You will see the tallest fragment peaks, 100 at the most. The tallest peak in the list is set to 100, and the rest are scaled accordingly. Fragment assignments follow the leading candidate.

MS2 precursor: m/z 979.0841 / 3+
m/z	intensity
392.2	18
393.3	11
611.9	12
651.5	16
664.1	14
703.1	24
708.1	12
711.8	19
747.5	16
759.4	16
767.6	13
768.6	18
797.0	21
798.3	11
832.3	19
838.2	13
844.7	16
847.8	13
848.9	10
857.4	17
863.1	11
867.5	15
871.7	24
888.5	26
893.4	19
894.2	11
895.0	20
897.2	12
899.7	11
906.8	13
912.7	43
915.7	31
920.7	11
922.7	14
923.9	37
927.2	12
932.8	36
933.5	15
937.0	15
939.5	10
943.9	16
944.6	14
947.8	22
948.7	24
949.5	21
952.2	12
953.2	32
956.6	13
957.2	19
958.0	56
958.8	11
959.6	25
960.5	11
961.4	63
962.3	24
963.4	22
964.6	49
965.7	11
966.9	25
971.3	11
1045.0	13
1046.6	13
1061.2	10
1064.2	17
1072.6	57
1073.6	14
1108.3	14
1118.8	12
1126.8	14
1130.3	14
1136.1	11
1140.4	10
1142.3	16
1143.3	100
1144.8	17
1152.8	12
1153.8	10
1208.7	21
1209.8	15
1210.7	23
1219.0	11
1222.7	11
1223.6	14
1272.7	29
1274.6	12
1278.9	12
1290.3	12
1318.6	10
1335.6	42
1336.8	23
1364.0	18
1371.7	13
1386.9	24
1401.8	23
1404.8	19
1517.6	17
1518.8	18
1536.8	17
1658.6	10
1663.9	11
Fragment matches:
ion	m/z
y(4)	392.2
y(6) +MQ	651.5
y(8) +NF	912.7
y(9) +C[+57.0215]	1072.6
y(11) +EA	1272.7
y(23)^2	1274.6
b(10)	944.6
b(12) +DY	1222.7
b(13) +L	1335.6
b(14)^2 +S	711.8
b(15)^2 +L	768.6
b(16)^2 +G	797.0
b(17) +A	1663.9
b(18)^2 +E	897.2
b(19)^2 +A	932.8
b(22)^2 +C[+57.0215]NF	1143.3
b(23)^2 +M	1208.7
y(9) isotope	1073.6
Peptide: GTGGDSGPE[+57.0215]EDYLSLGAEAC[+57.0215]NFMQSSAK
Confidence: 15%
Runners-up: [+57.0215]-GTGGDSGPEEDYLSLGAEAC[+57.0215]NFMQSSAK (10%); GTGGDSGPEE[+57.0215]DYLSLGAEAC[+57.0215]NFMQSSAK (5%)
Observed mass: 2934.230 Da

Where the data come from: Species: Mus musculus. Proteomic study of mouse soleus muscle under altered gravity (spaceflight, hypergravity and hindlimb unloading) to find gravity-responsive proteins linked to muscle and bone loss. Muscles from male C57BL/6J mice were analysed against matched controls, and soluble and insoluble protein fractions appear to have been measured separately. Experimental condition: strain: C57BL/6J; material: soleus muscle; treatment: hypergravity. Proteolysis: trypsin. MS used: LTQ Orbitrap Elite. Fragment masses are of low resolution, good to about 0.5 m/z.